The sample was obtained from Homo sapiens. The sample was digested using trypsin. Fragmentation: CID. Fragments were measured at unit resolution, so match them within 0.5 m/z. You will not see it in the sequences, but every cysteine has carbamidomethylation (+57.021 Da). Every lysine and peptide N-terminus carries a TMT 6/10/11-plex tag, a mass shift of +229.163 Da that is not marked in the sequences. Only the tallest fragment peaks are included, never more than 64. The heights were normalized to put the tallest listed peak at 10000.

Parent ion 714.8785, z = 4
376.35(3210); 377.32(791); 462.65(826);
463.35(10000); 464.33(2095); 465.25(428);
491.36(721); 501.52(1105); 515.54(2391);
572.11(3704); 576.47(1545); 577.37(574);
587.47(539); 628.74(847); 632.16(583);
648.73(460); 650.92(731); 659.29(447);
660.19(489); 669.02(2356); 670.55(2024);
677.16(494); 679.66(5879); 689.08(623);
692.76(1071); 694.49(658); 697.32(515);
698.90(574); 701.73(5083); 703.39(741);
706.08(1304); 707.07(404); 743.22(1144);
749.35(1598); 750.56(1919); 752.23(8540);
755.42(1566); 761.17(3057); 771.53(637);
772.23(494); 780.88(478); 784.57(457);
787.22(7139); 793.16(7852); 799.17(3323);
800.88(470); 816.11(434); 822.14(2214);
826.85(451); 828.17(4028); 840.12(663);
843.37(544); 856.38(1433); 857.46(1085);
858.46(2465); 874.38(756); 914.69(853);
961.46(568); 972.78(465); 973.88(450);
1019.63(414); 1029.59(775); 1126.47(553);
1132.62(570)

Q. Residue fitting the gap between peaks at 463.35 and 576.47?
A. A difference of 113.12 is observed; it matches leucine or isoleucine (L/I), residue mass 113.08.

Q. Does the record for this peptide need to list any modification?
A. No.

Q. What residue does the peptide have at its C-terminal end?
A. K, that is, lysine.

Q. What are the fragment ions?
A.
| m/z | ion |
|---|---|
| 376.35 | y1 |
| 377.32 | y1+i |
| 463.35 | y2 |
| 464.33 | y2+i |
| 515.54 | b7^2 |
| 572.11 | b8^2 |
| 576.47 | y3 |
| 577.37 | y3+i |
| 669.02 | y11^2 |
| 679.66 | b10^2 |
| 750.56 | y12^2 |
| 752.23 | b11-H2O^2 |
| 761.17 | b11^2 |
| 843.37 | b6 |
| 914.69 | y15^2 |
| 1029.59 | b7 |

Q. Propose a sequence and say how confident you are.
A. {"QQATQGWINTYPLSSGMSTISK": 0.99}

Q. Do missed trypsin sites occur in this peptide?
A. Zero missed sites.

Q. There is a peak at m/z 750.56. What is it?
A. m/z 750.56 represents y12^2, namely the last 12 residues (YPLSSGMSTISK), charge 2+.

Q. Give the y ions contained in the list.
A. y1, y2, y3, y11, y12 and y15.